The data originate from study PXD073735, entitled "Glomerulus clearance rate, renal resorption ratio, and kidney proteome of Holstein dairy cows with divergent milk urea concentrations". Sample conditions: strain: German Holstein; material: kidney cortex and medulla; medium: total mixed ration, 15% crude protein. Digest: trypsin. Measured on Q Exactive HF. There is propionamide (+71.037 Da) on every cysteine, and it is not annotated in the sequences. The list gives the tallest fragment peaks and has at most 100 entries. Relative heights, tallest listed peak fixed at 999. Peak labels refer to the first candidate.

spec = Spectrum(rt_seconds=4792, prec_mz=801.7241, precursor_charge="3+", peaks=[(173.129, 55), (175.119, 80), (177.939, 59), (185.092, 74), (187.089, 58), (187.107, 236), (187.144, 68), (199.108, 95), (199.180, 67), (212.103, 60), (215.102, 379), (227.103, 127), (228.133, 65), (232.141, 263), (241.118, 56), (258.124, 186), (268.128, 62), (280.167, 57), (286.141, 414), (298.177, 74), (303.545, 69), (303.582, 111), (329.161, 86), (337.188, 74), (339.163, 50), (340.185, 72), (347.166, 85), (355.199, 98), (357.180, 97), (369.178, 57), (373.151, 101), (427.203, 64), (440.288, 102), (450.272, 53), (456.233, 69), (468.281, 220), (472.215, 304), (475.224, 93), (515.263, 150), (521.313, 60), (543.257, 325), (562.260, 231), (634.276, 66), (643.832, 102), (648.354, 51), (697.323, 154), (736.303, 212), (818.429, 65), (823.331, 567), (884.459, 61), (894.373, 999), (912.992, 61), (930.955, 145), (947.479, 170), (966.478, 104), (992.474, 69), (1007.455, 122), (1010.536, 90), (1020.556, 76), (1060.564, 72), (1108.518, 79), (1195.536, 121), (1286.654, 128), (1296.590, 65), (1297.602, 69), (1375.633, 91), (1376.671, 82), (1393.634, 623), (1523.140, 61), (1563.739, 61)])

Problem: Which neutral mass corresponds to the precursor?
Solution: (m/z − 1.00728) × 3 = 2402.150 Da.

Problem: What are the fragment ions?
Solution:
y1: 175.119
y2: 232.141
y3: 347.166
y4: 475.224
y5: 562.260
y6: 736.303
y7: 823.331
y8: 894.373
y9: 1007.455
y10: 1108.518
y11: 1195.536
y12: 1296.590
y13: 1393.634
y13^2+: 697.323
y15: 1563.739
y18^2+: 930.955
y19^2+: 966.478
b2: 215.102
b3: 286.141
b4: 472.215
b5: 543.257
b10: 1010.536
y3-H2O: 329.161
y13-H2O: 1375.633
b3-H2O: 268.128
a2: 187.107
a5: 515.263
internal PS: 185.092
internal PT: 199.108
internal AW: 258.124
internal PSI-H2O: 280.167
internal PSI: 298.177
internal PSIG: 355.199
internal PSIGL: 468.281
y12 isotope: 1297.602

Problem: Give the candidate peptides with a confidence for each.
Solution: DVAWAPSIGLPTSTIASCSQDGR, high

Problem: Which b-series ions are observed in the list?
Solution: b2, b3, b4, b5 and b10.

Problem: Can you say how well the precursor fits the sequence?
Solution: The deviation from the calculated m/z of 801.7252 is -1.3 ppm.

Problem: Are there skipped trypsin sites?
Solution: No missed cleavages.